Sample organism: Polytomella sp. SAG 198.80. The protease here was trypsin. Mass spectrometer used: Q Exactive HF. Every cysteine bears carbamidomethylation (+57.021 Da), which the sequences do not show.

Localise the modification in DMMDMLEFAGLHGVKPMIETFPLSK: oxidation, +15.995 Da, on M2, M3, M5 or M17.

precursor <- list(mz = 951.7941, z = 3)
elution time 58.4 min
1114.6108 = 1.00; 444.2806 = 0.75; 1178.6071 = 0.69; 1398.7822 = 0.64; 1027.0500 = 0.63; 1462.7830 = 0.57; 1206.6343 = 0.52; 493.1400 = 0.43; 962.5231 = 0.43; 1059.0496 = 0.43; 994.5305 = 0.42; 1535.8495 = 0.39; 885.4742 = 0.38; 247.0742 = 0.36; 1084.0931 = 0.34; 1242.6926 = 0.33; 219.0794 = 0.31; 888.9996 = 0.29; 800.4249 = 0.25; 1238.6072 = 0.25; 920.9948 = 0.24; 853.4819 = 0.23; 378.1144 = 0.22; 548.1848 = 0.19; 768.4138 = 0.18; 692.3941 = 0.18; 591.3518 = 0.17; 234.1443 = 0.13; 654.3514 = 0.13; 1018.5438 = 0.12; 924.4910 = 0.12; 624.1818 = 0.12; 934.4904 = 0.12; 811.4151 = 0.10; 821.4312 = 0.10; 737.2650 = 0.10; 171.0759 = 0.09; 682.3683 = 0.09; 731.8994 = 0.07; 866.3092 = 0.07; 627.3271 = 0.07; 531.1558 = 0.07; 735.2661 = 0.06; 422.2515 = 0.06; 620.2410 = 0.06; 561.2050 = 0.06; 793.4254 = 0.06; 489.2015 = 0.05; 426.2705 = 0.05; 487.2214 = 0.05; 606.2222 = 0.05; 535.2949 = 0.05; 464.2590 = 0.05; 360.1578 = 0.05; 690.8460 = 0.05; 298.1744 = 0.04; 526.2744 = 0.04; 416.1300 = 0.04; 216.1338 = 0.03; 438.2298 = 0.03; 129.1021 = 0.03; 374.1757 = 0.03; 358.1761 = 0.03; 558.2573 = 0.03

The site turns out to be M17: DMMDMLEFAGLHGVKPM(ox)IETFPLSK. What is seen for y19++ at 1059.0496, y10+ at 1178.6071 and y13+ at 1462.7830 fits M17 and does not fit M5. M17 accounts for b4+ at 493.1400, y10+ at 1178.6071 and y13+ at 1462.7830, which M3 cannot do. The fragment evidence, b4+ at 493.1400, y10+ at 1178.6071 and y13+ at 1462.7830, agrees with M17 but not with M2.

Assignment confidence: very high, 99%
Peak assignments:
y10-CH4SO+: 1114.61
y4+: 444.28
y10+: 1178.61
y19-CH4SO++: 1027.05
y13+: 1462.78
b4+: 493.14
y19++: 1059.05
y18++: 994.53
y14-CH4SO+: 1535.85
y16++: 885.47
b2+: 247.07
a2+: 219.08
y17-CH4SO++: 889.00
y14++: 800.42
y17++: 920.99
y16-CH4SO++: 853.48
b3+: 378.11
y6+: 692.39
y5+: 591.35
y2+: 234.14
b5+: 624.18
y7+: 821.43
b6+: 737.27
y13++: 731.90
b7+: 866.31
internal-HGVK: 422.25
internal-DMLE: 489.20
y4-H2O+: 426.27
internal-PM(ox)IE: 487.22
internal-DML: 360.16
internal-PLS: 298.17
y2-H2O+: 216.13
y1-H2O+: 129.10
internal-MLE: 374.18
internal-PM(ox)I: 358.18